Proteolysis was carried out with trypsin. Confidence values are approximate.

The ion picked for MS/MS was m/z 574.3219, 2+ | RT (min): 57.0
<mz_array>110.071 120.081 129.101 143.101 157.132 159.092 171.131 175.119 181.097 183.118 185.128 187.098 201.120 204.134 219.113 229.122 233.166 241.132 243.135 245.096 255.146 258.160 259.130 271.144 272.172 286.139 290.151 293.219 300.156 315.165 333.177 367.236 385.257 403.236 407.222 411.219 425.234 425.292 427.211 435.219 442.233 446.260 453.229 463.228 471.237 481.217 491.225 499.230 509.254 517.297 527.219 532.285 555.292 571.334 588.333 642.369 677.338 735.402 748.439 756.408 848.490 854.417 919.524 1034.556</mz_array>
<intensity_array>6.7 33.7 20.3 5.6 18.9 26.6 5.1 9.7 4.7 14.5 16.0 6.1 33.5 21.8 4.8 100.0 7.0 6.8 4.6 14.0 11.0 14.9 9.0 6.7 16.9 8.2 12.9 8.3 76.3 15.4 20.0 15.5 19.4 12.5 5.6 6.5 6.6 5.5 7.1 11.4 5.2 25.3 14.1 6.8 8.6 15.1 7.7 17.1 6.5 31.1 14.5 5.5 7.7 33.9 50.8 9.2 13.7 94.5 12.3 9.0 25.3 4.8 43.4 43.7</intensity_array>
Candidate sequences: {"IDALFAALEGK": "almost certain"}
Formula: C53H86N12O16
Calculated monoisotopic mass: 1146.6285 Da
Share of listed intensity explained: 52%
Bonds covered: 9 of 10
Neutral mass: 1146.629 Da
Assigned peaks: 735.40 y7, 300.16 b3, 588.33 y6, 1034.56 y10, 919.52 y9, 120.08 immonium F, 201.12 a2, 517.30 y5, 446.26 y4, 848.49 y8, 204.13 y2, 129.10 y1-H2O, 333.18 y3, 157.13 int(AL-CO), 185.13 int(AL), 315.17 y3-H2O, 290.15 int(FAA), 403.24 int(ALFA), 219.11 int(FA), 243.14 int(LE)